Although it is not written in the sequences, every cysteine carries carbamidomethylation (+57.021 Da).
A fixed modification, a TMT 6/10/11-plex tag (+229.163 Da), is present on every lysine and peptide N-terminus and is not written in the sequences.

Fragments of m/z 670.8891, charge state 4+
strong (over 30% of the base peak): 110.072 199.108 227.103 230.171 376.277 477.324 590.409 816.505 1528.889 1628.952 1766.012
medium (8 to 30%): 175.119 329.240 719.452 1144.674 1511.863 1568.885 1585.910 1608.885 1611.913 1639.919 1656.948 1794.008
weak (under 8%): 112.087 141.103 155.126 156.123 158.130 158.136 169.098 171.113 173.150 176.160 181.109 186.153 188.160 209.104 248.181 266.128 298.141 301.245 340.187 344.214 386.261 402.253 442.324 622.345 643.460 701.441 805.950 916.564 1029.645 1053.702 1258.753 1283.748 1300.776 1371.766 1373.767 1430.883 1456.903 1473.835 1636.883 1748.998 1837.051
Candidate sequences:
#1 NSQKIDRLDGAHAPELTK (confidence 99%)
Monoisotopic mass: 2679.5276 Da | Error: -0.1 ppm | Bond coverage: 14 of 17 | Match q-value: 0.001 | Source protein: Glutaredoxin-3 (GLRX3, O76003)
What each peak is:
110.07: imm H
112.09: imm R-NH3
141.10: AP-CO internal
169.10: AP internal
181.11: AH-CO internal
199.11: PE-CO internal
209.10: AH internal
227.10: PE internal
230.17: cleaved tag
298.14: APE internal
340.19: PEL internal
344.21: b1
376.28: y1
477.32: y2
590.41: y3
701.44: y4-H2O
719.45: y4
816.51: y5
916.56: b4
1029.65: b5
1144.67: b6
1283.75: b7-NH3
1300.78: b7
1511.86: b9-NH3
1528.89: b9
1568.89: b10-NH3
1585.91: b10
1628.95: a11
1639.92: b11-NH3
1656.95: b11
1766.01: a12
1794.01: b12

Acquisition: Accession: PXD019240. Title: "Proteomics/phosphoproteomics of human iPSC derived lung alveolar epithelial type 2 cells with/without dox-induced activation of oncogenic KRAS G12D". The biological source of the sample is Homo sapiens. Experimental condition: strain: iPSC line with NKX2-1 GFP and SFTPC tdTomato reporters; material: iPSC-derived alveolar epithelial type 2 cells; genotype: doxycycline-inducible KRAS G12D in AAVS1; extract: whole proteome; tmt mix: doxycycline vs vehicle. The proteins were cleaved with trypsin. Instrument = Q Exactive HF-X. Multiply charged fragments may be listed at their singly charged m/z, since the data were charge-deconvoluted.